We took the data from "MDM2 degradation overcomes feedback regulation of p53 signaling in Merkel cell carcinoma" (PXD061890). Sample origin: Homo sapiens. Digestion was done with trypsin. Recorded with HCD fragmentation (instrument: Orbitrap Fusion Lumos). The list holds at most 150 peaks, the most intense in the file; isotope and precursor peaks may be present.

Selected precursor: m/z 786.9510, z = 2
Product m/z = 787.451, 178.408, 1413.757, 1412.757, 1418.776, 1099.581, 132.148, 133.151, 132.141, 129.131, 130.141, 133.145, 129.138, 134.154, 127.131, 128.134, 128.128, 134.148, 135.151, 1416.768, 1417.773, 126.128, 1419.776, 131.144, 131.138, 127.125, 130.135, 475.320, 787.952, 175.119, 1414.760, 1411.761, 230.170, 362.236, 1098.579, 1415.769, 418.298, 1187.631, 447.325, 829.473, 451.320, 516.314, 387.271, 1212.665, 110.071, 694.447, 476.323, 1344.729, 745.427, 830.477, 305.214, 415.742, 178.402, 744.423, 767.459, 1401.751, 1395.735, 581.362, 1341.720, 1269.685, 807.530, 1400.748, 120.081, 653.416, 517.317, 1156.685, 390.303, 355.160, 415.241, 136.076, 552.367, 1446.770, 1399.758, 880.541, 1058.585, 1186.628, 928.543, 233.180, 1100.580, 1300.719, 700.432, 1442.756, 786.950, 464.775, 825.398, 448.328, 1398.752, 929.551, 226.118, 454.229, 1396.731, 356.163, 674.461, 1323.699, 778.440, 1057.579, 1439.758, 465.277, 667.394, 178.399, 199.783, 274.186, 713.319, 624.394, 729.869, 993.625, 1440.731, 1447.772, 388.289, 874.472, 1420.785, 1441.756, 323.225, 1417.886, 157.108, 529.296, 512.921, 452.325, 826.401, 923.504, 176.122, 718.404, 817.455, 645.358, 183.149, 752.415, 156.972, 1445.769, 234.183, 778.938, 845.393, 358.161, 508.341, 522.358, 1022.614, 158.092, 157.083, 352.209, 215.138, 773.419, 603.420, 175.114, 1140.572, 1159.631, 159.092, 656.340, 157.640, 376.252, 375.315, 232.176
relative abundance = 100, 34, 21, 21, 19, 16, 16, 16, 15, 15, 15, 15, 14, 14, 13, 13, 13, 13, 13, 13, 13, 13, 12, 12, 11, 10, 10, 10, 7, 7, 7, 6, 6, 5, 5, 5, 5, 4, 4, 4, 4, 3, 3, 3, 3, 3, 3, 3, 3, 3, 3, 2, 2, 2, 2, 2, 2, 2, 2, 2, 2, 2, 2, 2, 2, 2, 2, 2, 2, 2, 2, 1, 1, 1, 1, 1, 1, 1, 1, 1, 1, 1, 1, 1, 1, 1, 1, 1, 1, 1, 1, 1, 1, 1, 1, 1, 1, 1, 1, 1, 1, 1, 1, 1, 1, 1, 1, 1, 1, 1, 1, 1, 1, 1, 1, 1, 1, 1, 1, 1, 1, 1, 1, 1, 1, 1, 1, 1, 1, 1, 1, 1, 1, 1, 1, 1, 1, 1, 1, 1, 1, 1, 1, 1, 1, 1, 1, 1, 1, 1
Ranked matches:
1. (+304.21)-GLPQEVEEIVR, 0.99
Mods: a TMTpro tag on the N-terminus | Elemental formula: C63[13C]7H118N16[15N]2O22 | Calculated mass: 1571.8844 Da | Precursor error: +2.0 ppm | Share of listed intensity explained: 44% | Precursor neutral mass: 1571.887 Da | Order not fixed by the main ion series: P3-Q4
Fragment assignments: 126.128 (reporter), 127.125 (reporter), 127.131 (reporter), 128.128 (reporter), 128.134 (reporter), 129.131 (reporter), 129.138 (reporter), 130.135 (reporter), 130.141 (reporter), 131.138 (reporter), 131.144 (reporter), 132.141 (reporter), 132.148 (reporter), 133.145 (reporter), 133.151 (reporter), 134.148 (reporter), 134.154 (reporter), 135.151 (reporter), 157.108 (y1-H2O), 158.092 (y1-NH3), 175.119 (y1), 176.122 (y1 M+1), 274.186 (y2), 305.214 (intact tag), 362.236 (b1), 387.271 (y3), 447.325 (a2), 448.328 (a2 M+1), 475.320 (b2), 476.323 (b2 M+1), 516.314 (y4), 517.317 (y4 M+1), 645.358 (y5), 700.432 (b4), 744.423 (y6), 778.440 (p-NH3^2), 778.938 (p-NH3^2 M+1), 786.950 (p^2), 829.473 (b5), 830.477 (b5 M+1), 928.543 (b6), 929.551 (b6 M+1), 1057.579 (b7), 1098.579 (y9), 1186.628 (b8)